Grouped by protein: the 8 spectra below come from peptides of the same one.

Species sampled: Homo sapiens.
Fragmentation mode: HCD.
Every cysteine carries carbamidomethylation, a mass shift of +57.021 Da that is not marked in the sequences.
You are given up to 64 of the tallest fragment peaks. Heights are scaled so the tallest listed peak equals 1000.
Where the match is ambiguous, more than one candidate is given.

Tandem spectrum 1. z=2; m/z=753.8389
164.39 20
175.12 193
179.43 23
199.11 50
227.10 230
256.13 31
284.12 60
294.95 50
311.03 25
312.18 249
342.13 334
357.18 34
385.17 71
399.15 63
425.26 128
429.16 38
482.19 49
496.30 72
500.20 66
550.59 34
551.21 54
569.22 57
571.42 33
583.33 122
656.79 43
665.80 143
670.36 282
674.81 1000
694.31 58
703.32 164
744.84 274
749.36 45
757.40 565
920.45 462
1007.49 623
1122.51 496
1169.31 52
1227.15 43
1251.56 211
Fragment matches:
m/z 175.12: y1
m/z 312.18: y2
m/z 425.26: y3
m/z 496.30: y4
m/z 583.33: y5
m/z 670.36: y6
m/z 757.40: y7
m/z 920.45: y8
m/z 1007.49: y9
m/z 1122.51: y10
m/z 1251.56: y11
m/z 674.81: y12++
m/z 703.32: y13++
m/z 256.13: b3
m/z 385.17: b4
m/z 500.20: b5
m/z 665.80: y12-H2O++
m/z 694.31: y13-H2O++
m/z 482.19: b5-H2O
m/z 569.22: b6-H2O
m/z 357.18: a4
m/z 744.84: parent-H2O++
m/z 199.11: internal-PE-CO
m/z 227.10: internal-PE
m/z 284.12: internal-GPE
m/z 342.13: internal-PED
m/z 399.15: internal-GPED
Sequence: TGPEDSYSSSAIHR
ID confidence: 0.90
Could also be: -

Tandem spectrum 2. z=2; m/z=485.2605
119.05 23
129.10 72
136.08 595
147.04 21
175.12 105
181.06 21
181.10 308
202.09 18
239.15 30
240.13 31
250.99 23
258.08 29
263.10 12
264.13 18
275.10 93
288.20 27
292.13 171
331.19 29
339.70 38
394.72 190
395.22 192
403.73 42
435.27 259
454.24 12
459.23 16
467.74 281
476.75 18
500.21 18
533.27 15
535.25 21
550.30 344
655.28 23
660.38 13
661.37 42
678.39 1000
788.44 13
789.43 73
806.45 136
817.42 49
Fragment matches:
m/z 175.12: y1
m/z 288.20: y2
m/z 435.27: y3
m/z 550.30: y4
m/z 678.39: y5
m/z 339.70: y5++
m/z 806.45: y6
m/z 403.73: y6++
m/z 292.13: b2
m/z 535.25: b4
m/z 533.27: y4-NH3
m/z 660.38: y5-H2O
m/z 661.37: y5-NH3
m/z 331.19: y5-NH3++
m/z 788.44: y6-H2O
m/z 789.43: y6-NH3
m/z 394.72: y6-H2O++
m/z 395.22: y6-NH3++
m/z 275.10: b2-NH3
m/z 264.13: a2
m/z 476.75: parent-NH3++
m/z 263.10: internal-DF
m/z 136.08: imm(Y)
Sequence: YQKDFLR
ID confidence: 0.99
Could also be: -

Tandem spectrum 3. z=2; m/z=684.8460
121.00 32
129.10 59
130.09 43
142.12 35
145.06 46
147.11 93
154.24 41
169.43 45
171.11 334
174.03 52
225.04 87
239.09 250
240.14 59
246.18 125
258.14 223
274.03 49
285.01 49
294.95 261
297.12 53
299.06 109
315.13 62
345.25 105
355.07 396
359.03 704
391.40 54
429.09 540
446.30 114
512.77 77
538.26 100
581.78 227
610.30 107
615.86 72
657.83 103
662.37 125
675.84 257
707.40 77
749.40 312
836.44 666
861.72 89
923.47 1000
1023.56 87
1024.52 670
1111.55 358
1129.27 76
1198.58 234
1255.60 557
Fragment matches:
m/z 147.11: y1
m/z 246.18: y2
m/z 345.25: y3
m/z 446.30: y4
m/z 662.37: y6
m/z 749.40: y7
m/z 836.44: y8
m/z 923.47: y9
m/z 1024.52: y10
m/z 512.77: y10++
m/z 1111.55: y11
m/z 1198.58: y12
m/z 1255.60: y13
m/z 171.11: b2
m/z 258.14: b3
m/z 129.10: y1-H2O
m/z 130.09: y1-NH3
m/z 240.14: b3-H2O
m/z 675.84: parent-H2O++
m/z 145.06: internal-GS
Sequence: IGSSTSSSSETVVK
ID confidence: 0.99
Could also be: -

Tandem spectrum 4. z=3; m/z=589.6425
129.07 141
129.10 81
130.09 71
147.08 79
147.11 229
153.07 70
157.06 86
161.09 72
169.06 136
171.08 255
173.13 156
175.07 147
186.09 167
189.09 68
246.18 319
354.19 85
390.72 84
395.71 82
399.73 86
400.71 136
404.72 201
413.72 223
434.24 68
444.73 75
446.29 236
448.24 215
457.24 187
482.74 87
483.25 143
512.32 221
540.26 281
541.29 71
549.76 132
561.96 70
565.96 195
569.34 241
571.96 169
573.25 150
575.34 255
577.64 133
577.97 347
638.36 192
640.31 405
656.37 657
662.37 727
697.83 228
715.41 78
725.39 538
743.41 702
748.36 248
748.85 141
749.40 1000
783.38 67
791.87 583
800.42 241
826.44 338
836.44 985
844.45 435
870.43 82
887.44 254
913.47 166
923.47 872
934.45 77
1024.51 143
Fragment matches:
m/z 147.11: y1
m/z 246.18: y2
m/z 173.13: y3++
m/z 446.29: y4
m/z 575.34: y5
m/z 662.37: y6
m/z 749.40: y7
m/z 836.44: y8
m/z 923.47: y9
m/z 1024.51: y10
m/z 569.34: b5
m/z 656.37: b6
m/z 844.45: b8
m/z 129.10: y1-H2O
m/z 130.09: y1-NH3
m/z 638.36: b6-H2O
m/z 725.39: b7-H2O
m/z 826.44: b8-H2O
m/z 413.72: b8-H2O++
m/z 913.47: b9-H2O
m/z 457.24: b9-H2O++
m/z 147.08: internal-SS-CO
m/z 157.06: internal-SS-H2O
m/z 161.09: internal-ST-CO
m/z 171.08: internal-ST-H2O
m/z 175.07: internal-SS
m/z 189.09: internal-ST
Sequence: [Acetyl]-VKEIGSSTSSSSETVVK
ID confidence: 0.90
Could also be: -

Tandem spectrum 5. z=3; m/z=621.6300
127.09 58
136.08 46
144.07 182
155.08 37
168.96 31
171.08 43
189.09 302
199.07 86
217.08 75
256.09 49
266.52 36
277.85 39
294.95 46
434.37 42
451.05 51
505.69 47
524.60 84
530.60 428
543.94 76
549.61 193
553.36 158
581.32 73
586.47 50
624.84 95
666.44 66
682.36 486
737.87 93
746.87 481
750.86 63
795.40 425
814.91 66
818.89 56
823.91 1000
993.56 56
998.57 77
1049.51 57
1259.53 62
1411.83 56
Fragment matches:
m/z 553.36: y4
m/z 666.44: y5
m/z 998.57: y9
m/z 581.32: y10++
m/z 624.84: y11++
m/z 682.36: y12++
m/z 746.87: y13++
m/z 795.40: y14++
m/z 530.60: y14+++
m/z 823.91: y15++
m/z 549.61: y15+++
m/z 217.08: b2
m/z 737.87: y13-H2O++
m/z 814.91: y15-H2O++
m/z 199.07: b2-H2O
m/z 256.09: b3-H2O
m/z 189.09: a2
m/z 127.09: internal-GP-CO
m/z 155.08: internal-GP
m/z 136.08: imm(Y)
Sequence: DTGPEDSYSSSAIHRKL
ID confidence: 0.90
Could also be: -

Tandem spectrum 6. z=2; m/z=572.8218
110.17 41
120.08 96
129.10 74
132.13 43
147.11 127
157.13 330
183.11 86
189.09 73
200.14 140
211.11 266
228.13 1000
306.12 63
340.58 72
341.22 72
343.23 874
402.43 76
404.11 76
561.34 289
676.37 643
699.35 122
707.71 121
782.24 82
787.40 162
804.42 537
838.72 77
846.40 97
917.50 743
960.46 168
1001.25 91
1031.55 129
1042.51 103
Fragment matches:
m/z 147.11: y1
m/z 343.23: y3
m/z 561.34: y5
m/z 676.37: y6
m/z 804.42: y7
m/z 917.50: y8
m/z 1031.55: y9
m/z 228.13: b2
m/z 341.22: b3
m/z 129.10: y1-H2O
m/z 787.40: y7-NH3
m/z 211.11: b2-NH3
m/z 200.14: a2
m/z 120.08: imm(F)
Sequence: INIQDAFPVK
ID confidence: 0.99
Could also be: -

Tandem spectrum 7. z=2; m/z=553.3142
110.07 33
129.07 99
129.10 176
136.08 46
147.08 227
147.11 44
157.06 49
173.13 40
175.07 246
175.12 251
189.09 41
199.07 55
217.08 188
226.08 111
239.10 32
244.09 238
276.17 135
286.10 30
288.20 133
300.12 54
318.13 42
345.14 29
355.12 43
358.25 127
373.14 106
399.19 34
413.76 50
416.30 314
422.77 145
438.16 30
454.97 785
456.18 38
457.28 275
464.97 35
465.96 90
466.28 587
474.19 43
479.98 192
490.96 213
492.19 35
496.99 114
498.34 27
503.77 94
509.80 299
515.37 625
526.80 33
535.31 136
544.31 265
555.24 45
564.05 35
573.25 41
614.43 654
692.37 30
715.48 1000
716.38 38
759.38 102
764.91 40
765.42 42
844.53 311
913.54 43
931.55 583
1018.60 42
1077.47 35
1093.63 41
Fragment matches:
m/z 175.12: y1
m/z 288.20: y2
m/z 416.30: y3
m/z 515.37: y4
m/z 614.43: y5
m/z 715.48: y6
m/z 358.25: y6++
m/z 844.53: y7
m/z 422.77: y7++
m/z 931.55: y8
m/z 466.28: y8++
m/z 1018.60: y9
m/z 509.80: y9++
m/z 175.07: b2
m/z 492.19: b5
m/z 498.34: y4-NH3
m/z 413.76: y7-H2O++
m/z 913.54: y8-H2O
m/z 457.28: y8-H2O++
m/z 157.06: b2-H2O
m/z 244.09: b3-H2O
m/z 373.14: b4-H2O
m/z 474.19: b5-H2O
m/z 573.25: b6-H2O
m/z 147.08: a2
m/z 544.31: parent-H2O++
m/z 189.09: internal-SE-CO
m/z 199.07: internal-SE-H2O
m/z 217.08: internal-SE
m/z 300.12: internal-SET-H2O
m/z 318.13: internal-SET
Sequence: SSSETVVKLR
ID confidence: 0.99
Could also be: -

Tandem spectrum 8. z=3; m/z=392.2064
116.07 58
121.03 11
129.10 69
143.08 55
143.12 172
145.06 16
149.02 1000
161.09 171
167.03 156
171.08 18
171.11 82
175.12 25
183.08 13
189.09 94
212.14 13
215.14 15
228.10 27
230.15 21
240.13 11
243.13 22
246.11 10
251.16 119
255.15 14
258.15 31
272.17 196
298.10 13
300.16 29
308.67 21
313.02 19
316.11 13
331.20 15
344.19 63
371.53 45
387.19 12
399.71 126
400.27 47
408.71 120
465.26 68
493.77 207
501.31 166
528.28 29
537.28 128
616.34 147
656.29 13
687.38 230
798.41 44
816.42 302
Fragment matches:
m/z 175.12: y1
m/z 272.17: y2
m/z 400.27: y3
m/z 501.31: y4
m/z 251.16: y4++
m/z 616.34: y5
m/z 308.67: y5++
m/z 687.38: y6
m/z 344.19: y6++
m/z 816.42: y7
m/z 408.71: y7++
m/z 465.26: y8++
m/z 493.77: y9++
m/z 537.28: y10++
m/z 189.09: b2
m/z 246.11: b3
m/z 255.15: y2-NH3
m/z 798.41: y7-H2O
m/z 399.71: y7-H2O++
m/z 528.28: y10-H2O++
m/z 171.08: b2-H2O
m/z 228.10: b3-H2O
m/z 656.29: b7-H2O
m/z 161.09: a2
m/z 143.12: internal-GI-CO
m/z 145.06: internal-SG
m/z 171.11: internal-GI
m/z 212.14: internal-TK-H2O
m/z 215.14: internal-IE-CO
m/z 230.15: internal-TK
m/z 240.13: internal-SGI-H2O
m/z 243.13: internal-IE
m/z 258.15: internal-SGI
m/z 298.10: internal-EAD-H2O
m/z 300.16: internal-GIE
m/z 316.11: internal-EAD
m/z 387.19: internal-SGIE
Sequence: TSGIEADTKPR
ID confidence: 0.99
Could also be: -

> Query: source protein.
FERM domain-containing protein 6 (FRMD6, Q96NE9).

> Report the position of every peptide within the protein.
TSGIEADTKPR (394-404), DTGPEDSYSSSAIHRKL (405-421), TGPEDSYSSSAIHR (406-419), VKEIGSSTSSSSETVVK (501-517), IGSSTSSSSETVVK (504-517), SSSETVVKLR (510-519), YQKDFLR (551-557), INIQDAFPVK (593-602).

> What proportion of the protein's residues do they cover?
64 of 622 amino acid residues (10%).